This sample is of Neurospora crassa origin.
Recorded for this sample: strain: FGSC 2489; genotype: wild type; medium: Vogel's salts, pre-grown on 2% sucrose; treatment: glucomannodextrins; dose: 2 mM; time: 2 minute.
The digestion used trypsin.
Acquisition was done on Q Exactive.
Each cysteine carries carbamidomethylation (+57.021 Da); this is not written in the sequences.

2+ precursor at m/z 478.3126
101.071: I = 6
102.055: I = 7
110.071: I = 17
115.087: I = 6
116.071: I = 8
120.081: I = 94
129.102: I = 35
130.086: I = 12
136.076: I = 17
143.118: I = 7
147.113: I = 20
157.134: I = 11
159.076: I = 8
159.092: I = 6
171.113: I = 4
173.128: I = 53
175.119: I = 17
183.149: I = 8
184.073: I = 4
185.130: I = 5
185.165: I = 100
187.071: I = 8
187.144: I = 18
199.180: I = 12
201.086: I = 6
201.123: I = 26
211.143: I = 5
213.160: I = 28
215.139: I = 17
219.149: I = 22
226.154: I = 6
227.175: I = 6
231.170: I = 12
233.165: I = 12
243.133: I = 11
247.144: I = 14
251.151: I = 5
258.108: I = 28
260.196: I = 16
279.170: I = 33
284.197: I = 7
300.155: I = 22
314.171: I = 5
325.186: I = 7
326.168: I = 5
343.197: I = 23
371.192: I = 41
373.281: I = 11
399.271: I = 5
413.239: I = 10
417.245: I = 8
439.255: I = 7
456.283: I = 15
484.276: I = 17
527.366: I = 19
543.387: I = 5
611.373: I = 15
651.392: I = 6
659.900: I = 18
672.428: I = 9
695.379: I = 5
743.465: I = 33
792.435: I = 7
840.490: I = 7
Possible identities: no peptide assigned
Observed mass: 954.611 Da